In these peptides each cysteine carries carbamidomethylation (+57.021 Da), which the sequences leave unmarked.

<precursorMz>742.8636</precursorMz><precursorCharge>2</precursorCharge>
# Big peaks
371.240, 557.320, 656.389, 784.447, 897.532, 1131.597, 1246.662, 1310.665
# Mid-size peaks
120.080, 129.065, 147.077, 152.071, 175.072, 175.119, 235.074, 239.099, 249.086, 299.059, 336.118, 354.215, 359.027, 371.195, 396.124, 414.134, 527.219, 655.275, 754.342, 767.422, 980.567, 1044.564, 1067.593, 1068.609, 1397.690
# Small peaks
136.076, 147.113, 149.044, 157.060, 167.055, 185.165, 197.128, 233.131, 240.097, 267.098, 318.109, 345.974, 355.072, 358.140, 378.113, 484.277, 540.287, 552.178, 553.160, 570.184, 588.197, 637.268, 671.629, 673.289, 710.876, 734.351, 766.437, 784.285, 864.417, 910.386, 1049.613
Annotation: {"y1+ +R": 175.12, "y3+ +PV": 371.24, "y4+ +W": 557.32, "y5+ +V": 656.39, "y6+ +Q": 784.45, "y7+ +L": 897.53, "y10+ +YSM(+31.99)": 1310.67, "y11+ +S": 1397.69, "b2+ +SS": 175.07, "b5+ +YSM(+31.99)": 588.20, "y3-NH3+": 354.22, "y6-NH3+": 767.42, "b2-H2O+": 157.06, "b5-H2O+": 570.18, "a2+": 147.08, "precursor-NH3++": 734.35, "int(PV)": 197.13, "int(YSM(+31.99)-H2O)": 396.12, "int(YSM(+31.99))": 414.13, "int(YSM(+31.99)L)": 527.22, "imm(Y)": 136.08}
Proposed peptides:
  SSYSM(+31.99)LQVWPVR, probability 90%
Mods: dioxidation on M5
Elemental formula: C66H101N17O20S
Calculated mass: 1483.7129 Da
Precursor error: -0.2 ppm
Intensity explained: 63%
Protein match: H(+)-transporting two-sector ATPase (LOC113496116, A0A7E5VRS4)
Location: 201-212

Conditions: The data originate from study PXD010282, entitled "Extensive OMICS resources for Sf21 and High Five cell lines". Species in the dataset: Spodoptera frugiperda and Trichoplusia ni. Conditions of this sample: strain: High Five; material: cells; extract: tryptic peptides, high pH reversed-phase prefractionated; method: MaxQuant Andromeda peak list, HCD FTMS. Digestion: trypsin. Where isotope peaks gave a fragment's charge, it was converted to its singly charged m/z.